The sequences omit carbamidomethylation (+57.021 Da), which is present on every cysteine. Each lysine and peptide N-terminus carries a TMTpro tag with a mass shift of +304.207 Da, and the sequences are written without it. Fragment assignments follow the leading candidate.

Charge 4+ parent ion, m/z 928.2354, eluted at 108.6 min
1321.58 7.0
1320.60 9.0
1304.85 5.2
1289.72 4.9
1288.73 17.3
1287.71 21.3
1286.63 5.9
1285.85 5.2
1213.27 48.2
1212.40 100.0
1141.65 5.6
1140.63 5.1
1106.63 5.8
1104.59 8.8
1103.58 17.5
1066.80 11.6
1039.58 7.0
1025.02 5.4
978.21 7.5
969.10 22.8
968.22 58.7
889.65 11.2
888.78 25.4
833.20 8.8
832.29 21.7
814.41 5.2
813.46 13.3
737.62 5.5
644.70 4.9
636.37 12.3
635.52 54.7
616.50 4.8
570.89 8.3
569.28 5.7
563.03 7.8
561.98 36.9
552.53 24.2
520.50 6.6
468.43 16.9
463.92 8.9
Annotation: y6++ at 468.43, y8+ +PA at 1103.58, y8++ at 552.53, y9++ +Q at 616.50, y15++ at 968.22, y16++ +L at 1025.02, y19++ +PDY at 1212.40, y20++ +F at 1285.85, b2+ +TY at 569.28, b4+ +PF at 813.46, b5++ +L at 463.92, b6+ +L at 1039.58, b7+ +T at 1140.63, b7++ at 570.89, b8+ +F at 1287.71, b4+ iso1 at 814.41, y8+ iso1 at 1104.59, b8+ iso1 at 1288.73
Likeliest peptide: TYPFLLTFPDYLPCSVM(+15.99)LQPAPQDSGK
Chance of being right: 90%
PTMs: oxidation on M17
Calculated mass: 3708.9069 Da
Explained intensity: 50%
Bonds covered: 11 of 26
Neutral mass: 3708.912 Da
Peptide ends: one end was not made by the enzyme
Order not shown by the fragments: T1-Y2, P3-F4, P9-Y11, P13-L18, P20-A21, P22-K27

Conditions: Species: Homo sapiens. Sample conditions: material: retina (macular punch inferior to fovea); mixed in multiplex: post-mortem interval 12 h and 18 h, 7 donors; fraction: high pH fraction 35% acetonitrile. Proteolysis was carried out with trypsin. Mass spectrometer: Orbitrap Eclipse. Fragmentation method: CID. Fragment masses are of low resolution, good to about 0.5 m/z.